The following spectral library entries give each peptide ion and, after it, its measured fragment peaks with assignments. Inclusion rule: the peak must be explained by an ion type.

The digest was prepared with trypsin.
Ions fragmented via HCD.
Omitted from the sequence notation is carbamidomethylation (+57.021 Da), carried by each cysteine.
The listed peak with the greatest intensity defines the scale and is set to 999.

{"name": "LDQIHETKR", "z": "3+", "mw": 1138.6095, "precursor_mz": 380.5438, "ms2": [[110.072,894,"H immonium"],[175.119,729,"y1+"],[201.124,323,"a2+"],[229.118,145,"b2+"],[230.150,175,"internal TK"],[244.093,734,"internal DQ"],[251.151,120,"internal IH"],[267.109,168,"internal HE"],[303.215,224,"y2+"],[335.686,695,"y5++"],[359.193,275,"internal ETK"],[392.227,202,"y6++"],[404.263,341,"y3+"],[447.745,243,"y7-NH3++"],[513.771,377,"y8++"],[533.306,689,"y4+"],[670.365,999,"y5+"],[783.450,402,"y6+"]]}
Certainty: firm

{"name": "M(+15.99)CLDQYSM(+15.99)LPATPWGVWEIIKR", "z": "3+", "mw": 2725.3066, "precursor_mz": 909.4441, "ms2": [[136.076,329,"Y immonium"],[169.097,246,"internal PA"],[175.119,333,"y1+"],[252.135,90,"internal PAT-H2O"],[270.145,251,"internal PAT"],[284.140,89,"internal PW"],[308.073,236,"b2+"],[421.157,122,"b3+"],[472.290,85,"y7++"],[529.382,74,"y4+"],[536.187,117,"b4+"],[642.369,302,"y10++"],[664.240,74,"b5+"],[692.892,85,"y11++"],[776.935,96,"y13++"],[777.438,113,"y13++ iso1"],[833.483,109,"y14++"],[844.503,357,"y6+"],[1000.599,461,"y8+"],[1186.674,93,"y9+"],[1283.729,999,"y10+"],[1384.767,89,"y11+"],[1552.867,238,"y13+"],[1553.877,393,"y13+ iso1"]]}
Certainty: firm

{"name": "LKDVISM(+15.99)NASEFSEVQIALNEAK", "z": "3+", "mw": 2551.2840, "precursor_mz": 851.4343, "ms2": [[120.081,500,"F immonium"],[129.103,442,"y1-H2O+"],[130.086,70,"y1-NH3+"],[147.113,184,"y1+"],[199.072,141,"internal SE-H2O"],[217.082,205,"internal SE"],[218.150,352,"y2+"],[228.134,291,"internal VQ"],[242.186,65,"b2+"],[244.093,160,"internal NE"],[315.131,70,"internal NEA"],[329.183,184,"y3-H2O+"],[346.140,79,"internal SEF-H2O"],[347.193,172,"y3+"],[364.150,77,"internal SEF"],[428.216,149,"internal ALNE"],[444.209,81,"y4-NH3+"],[456.282,171,"b4+"],[461.235,416,"y4+"],[541.372,63,"a5+"],[569.366,208,"b5+"],[574.320,466,"y5+"],[628.329,68,"y6-NH3+"],[645.357,999,"y6+"],[758.442,752,"y7+"],[868.485,66,"y8-H2O+"],[869.477,396,"y8-NH3+"],[886.500,533,"y8+"],[985.572,395,"y9+"],[1114.607,119,"y10+"],[1115.612,138,"y10+ iso1"],[1201.639,209,"y11+"],[1204.590,185,"b11+"]]}
Certainty: firm

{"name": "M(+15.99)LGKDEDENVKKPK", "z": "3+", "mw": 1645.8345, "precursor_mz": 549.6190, "ms2": [[129.103,999,"y1-H2O+"],[147.113,145,"y1+"],[186.124,143,"internal GK"],[226.156,432,"y2-H2O+"],[233.132,558,"a2+"],[244.166,690,"y2+"],[257.198,140,"internal KK"],[261.127,140,"b2+"],[354.250,78,"y3-H2O+"],[356.267,42,"internal VKK"],[372.262,222,"y3+"],[482.346,44,"y4-H2O+"],[500.355,235,"y4+"],[599.422,49,"y5+"],[693.866,141,"y12++"],[805.341,68,"b7+"]]}
Certainty: firm